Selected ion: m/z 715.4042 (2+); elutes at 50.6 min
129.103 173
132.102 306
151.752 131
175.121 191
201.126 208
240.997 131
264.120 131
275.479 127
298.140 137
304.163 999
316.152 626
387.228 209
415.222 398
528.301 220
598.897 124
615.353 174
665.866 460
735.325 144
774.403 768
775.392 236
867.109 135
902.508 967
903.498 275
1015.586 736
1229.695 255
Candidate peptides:
1. VTDVLKEVIEER, probability 0.99
Modifications: none
Precursor error: +8.0 ppm
Intensity explained: 77%
Bond coverage: 8 of 11
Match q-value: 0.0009
Peptide ends: one end was not made by the enzyme
Order taken from the database: E7-E10
Peak identities:
129.103 173 ?
132.102 306 ?
151.752 131 ?
175.121 191 y1
201.126 208 b2
240.997 131 ?
264.120 131 ?
275.479 127 ?
298.140 137 b3-H2O
304.163 999 y2
316.152 626 b3
387.228 209 a4
415.222 398 b4
528.301 220 b5
598.897 124 ?
615.353 174 y10++
665.866 460 y11++
735.325 144 ?
774.403 768 y6
775.392 236 ?
867.109 135 ?
902.508 967 y7
903.498 275 ?
1015.586 736 y8
1229.695 255 y10

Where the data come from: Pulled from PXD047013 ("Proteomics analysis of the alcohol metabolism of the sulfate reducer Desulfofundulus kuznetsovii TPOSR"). Species of origin: Desulfofundulus sp. TPOSR. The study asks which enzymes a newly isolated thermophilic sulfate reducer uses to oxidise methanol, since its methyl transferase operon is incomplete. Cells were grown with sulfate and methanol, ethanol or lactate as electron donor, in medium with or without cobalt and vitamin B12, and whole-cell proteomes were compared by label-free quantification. Proteins were digested with trypsin. Acquisition details: instrument Orbitrap Exploris 480, fragmentation HCD.